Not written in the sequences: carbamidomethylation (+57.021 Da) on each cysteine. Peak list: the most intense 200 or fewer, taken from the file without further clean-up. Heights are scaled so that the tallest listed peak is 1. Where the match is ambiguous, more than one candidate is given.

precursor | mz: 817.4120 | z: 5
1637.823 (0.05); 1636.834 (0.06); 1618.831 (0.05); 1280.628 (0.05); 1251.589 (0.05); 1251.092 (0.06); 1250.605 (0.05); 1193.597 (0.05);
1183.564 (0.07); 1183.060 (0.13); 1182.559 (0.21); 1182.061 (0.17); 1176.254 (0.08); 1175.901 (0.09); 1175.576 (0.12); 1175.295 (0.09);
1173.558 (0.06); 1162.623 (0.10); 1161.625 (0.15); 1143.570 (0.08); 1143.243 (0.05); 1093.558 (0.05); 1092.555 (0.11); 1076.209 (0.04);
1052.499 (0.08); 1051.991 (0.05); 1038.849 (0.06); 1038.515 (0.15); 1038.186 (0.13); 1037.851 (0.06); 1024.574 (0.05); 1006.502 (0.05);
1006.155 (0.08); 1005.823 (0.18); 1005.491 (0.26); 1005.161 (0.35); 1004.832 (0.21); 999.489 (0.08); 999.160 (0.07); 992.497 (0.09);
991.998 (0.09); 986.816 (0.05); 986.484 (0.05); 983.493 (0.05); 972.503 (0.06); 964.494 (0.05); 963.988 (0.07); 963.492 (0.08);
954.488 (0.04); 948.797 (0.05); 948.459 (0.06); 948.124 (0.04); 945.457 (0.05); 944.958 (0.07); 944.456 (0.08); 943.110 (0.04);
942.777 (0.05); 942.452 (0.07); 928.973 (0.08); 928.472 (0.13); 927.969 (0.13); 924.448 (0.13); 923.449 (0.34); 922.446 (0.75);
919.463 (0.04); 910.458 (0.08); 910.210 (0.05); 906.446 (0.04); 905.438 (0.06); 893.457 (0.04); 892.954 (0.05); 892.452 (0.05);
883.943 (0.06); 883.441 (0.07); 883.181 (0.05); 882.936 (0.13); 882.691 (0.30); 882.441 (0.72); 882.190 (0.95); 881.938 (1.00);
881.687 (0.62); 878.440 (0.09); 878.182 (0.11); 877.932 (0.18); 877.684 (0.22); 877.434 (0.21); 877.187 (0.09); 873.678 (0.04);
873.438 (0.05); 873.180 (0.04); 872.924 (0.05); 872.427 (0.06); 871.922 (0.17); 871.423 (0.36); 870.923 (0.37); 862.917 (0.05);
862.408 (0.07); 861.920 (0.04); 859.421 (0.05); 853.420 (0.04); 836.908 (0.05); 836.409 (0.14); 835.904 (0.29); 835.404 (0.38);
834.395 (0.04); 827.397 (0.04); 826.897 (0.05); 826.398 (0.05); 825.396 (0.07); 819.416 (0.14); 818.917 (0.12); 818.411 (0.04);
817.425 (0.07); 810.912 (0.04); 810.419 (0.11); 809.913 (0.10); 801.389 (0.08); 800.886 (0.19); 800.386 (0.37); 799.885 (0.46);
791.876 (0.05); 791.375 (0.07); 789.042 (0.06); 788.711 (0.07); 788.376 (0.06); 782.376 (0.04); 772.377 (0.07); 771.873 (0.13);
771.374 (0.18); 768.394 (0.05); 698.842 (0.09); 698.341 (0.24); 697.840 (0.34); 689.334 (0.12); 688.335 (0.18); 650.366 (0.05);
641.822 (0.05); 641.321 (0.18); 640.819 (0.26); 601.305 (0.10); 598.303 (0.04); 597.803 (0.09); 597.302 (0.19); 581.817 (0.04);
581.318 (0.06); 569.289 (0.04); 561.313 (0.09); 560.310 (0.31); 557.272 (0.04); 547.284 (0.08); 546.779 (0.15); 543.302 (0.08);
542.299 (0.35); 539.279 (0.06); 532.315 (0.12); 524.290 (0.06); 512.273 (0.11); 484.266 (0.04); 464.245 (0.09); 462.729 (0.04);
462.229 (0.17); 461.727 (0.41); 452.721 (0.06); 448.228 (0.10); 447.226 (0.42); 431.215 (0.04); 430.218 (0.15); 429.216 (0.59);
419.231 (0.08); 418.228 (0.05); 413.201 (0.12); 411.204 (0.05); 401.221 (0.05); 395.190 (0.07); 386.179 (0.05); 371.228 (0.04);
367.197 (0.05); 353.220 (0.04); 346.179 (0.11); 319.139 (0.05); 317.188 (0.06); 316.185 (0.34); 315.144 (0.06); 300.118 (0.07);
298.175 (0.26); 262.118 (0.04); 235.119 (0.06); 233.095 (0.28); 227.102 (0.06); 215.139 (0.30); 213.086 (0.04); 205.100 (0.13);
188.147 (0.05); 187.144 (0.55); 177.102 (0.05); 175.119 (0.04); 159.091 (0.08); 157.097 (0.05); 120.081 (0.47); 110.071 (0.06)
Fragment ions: 175.119 -> y1 +R, 464.245 -> y4 +STT, 601.305 -> y5 +H, 688.335 -> y6 +S, 825.396 -> y7 +H, 413.201 -> y7^2+, 922.446 -> y8 +P, 461.727 -> y8^2+, 1092.555 -> y10 +GL, 546.779 -> y10^2+, 1193.597 -> y11 +T, 597.302 -> y11^2+, 1280.628 -> y12 +S, 640.819 -> y12^2+, 697.840 -> y13^2+ +N, 771.374 -> y14^2+ +F, 799.885 -> y15^2+ +G, 835.404 -> y16^2+ +A, 557.272 -> y16^3+, 870.923 -> y17^2+ +A, 944.456 -> y18^2+ +F, 1182.061 -> y22^2+, 788.376 -> y22^3+, 905.438 -> y25^3+ +TLH, 948.124 -> y26^3+ +Q, 1004.832 -> y28^3+ +GL, 1037.851 -> y29^3+ +V, 215.139 -> b2 +TI, 316.185 -> b3 +T, 447.226 -> b4 +M, 560.310 -> b5 +I, 859.421 -> b8 +PN(+0.98)S, 972.503 -> b9 +L, 452.721 -> y8-H2O^2+, 791.375 -> y15-NH3^2+, 861.920 -> y17-H2O^2+, 862.408 -> y17-NH3^2+, 298.175 -> b3-H2O, 429.216 -> b4-H2O, 542.299 -> b5-H2O, 954.488 -> b9-H2O, 187.144 -> a2, 419.231 -> a4, 532.315 -> a5, 157.097 -> int. VG, 205.100 -> int. TM-CO, 213.086 -> int. PN(+0.98), 233.095 -> int. TM, 235.119 -> int. HP, 262.118 -> int. FN, 300.118 -> int. PN(+0.98)S, 319.139 -> int. GFN, 346.179 -> int. ITM, 512.273 -> int. PN(+0.98)SLV, 569.289 -> int. PN(+0.98)SLVG, 110.071 -> imm. H, 120.081 -> imm. F, 188.147 -> a2 iso1, 317.188 -> b3 iso1, 430.218 -> b4-H2O iso1, 448.228 -> b4 iso1, 462.229 -> y8^2+ iso1, 462.729 -> y8^2+ iso2, 543.302 -> b5-H2O iso1, 547.284 -> y10^2+ iso1, 561.313 -> b5 iso1, 597.803 -> y11^2+ iso1, 598.303 -> y11^2+ iso2, 641.321 -> y12^2+ iso1, 641.822 -> y12^2+ iso2, 689.334 -> y6 iso1, 698.341 -> y13^2+ iso1, 698.842 -> y13^2+ iso2, 771.873 -> y14^2+ iso1, 772.377 -> y14^2+ iso2, 788.711 -> y22^3+ iso1, 789.042 -> y22^3+ iso2, 791.876 -> y15-NH3^2+ iso1, 800.386 -> y15^2+ iso1, 800.886 -> y15^2+ iso2, 801.389 -> y15^2+ iso3, 826.398 -> y7 iso1, 827.397 -> y7 iso2, 835.904 -> y16^2+ iso1, 836.409 -> y16^2+ iso2, 836.908 -> y16^2+ iso3, 862.917 -> y17-NH3^2+ iso1, 871.423 -> y17^2+ iso1, 871.922 -> y17^2+ iso2, 872.427 -> y17^2+ iso3, 923.449 -> y8 iso1, 924.448 -> y8 iso2, 944.958 -> y18^2+ iso1, 945.457 -> y18^2+ iso2, 948.459 -> y26^3+ iso1, 948.797 -> y26^3+ iso2, 1005.161 -> y28^3+ iso1, 1005.491 -> y28^3+ iso2, 1005.823 -> y28^3+ iso3, 1038.186 -> y29^3+ iso1, 1038.515 -> y29^3+ iso2, 1038.849 -> y29^3+ iso3, 1093.558 -> y10 iso1, 1182.559 -> y22^2+ iso1, 1183.060 -> y22^2+ iso2, 1183.564 -> y22^2+ iso3
What it could be:
1. TITMIPN(+0.98)SLVGLQTLHPYNTFAAGFNSTGLPHSHSTTR | 99%
Elemental formula: C181H280N50O56S; Calculated mass: 4082.0320 Da; Share of listed intensity explained: 62%; Protein match: Neuroligin-3 (NLGN3, Q9NZ94); Protein's organism: Homo sapiens; Precursor neutral mass: 4082.024 Da; Order not fixed by the main ion series: T1-I2, P6-S8, G11-L12, T14-H16, P17-T20, G29-L30, S35-T37

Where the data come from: Organism of origin: Homo sapiens. Tandem mass spectra were obtained by HCD.